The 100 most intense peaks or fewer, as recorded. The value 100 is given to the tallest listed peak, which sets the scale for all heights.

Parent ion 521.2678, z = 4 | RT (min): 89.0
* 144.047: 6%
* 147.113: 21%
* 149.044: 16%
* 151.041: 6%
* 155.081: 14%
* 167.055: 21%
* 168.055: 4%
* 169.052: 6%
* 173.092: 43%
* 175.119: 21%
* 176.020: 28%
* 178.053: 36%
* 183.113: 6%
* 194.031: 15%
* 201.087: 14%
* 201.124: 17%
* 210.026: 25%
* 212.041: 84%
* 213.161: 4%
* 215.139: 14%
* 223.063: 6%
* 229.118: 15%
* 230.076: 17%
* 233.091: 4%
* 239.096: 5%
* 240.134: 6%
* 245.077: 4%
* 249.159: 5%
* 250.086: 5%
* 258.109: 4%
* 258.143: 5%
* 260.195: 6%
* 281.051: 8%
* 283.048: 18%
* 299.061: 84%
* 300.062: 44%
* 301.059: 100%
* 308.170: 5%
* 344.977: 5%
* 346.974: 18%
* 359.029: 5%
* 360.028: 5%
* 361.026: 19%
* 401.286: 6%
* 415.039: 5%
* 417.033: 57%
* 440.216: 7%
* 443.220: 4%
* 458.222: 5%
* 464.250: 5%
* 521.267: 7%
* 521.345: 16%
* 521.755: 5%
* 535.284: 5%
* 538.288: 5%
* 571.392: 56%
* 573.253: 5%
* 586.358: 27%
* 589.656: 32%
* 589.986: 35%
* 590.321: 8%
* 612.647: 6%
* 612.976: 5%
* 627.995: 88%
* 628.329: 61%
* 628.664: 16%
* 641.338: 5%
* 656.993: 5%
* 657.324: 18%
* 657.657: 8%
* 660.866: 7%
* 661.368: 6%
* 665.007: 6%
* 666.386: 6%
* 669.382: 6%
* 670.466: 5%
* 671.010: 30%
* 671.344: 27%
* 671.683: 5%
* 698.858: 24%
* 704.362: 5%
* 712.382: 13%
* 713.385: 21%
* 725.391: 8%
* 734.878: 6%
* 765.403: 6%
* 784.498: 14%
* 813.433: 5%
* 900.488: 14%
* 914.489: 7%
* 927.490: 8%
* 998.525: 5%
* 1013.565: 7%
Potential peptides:
1. LDEEKAPETAANFKEYVK	90%
Mods: none | Chemical formula: C93H144N22O32 | Monoisotopic mass: 2081.0317 Da | Backbone bonds with an ion: 9 of 17 | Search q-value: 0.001 | Precursor neutral mass: 2081.042 Da | Stretches of unproven order: E3-A6, P7-T9, N12-F13, E15-V17
Assignments: 147.113 is y1 | 201.124 is a2 | 229.118 is b2 | 464.250 is y7^2+ | 521.267 is prec^4+ | 535.284 is y9^2+ | 538.288 is y4 | 641.338 is y11-H2O^2+ | 656.993 is y17^3+ | 666.386 is y5 | 698.858 is y12^2+ | 927.490 is y7 | 998.525 is y8

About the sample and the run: Source species: Pseudomonas aeruginosa PAO1. Conditions of this sample: strain: PAO1; material: cell lysate; medium: iron-starvation medium. The enzyme used for digestion was trypsin. The experiment used Q Exactive as its mass spectrometer.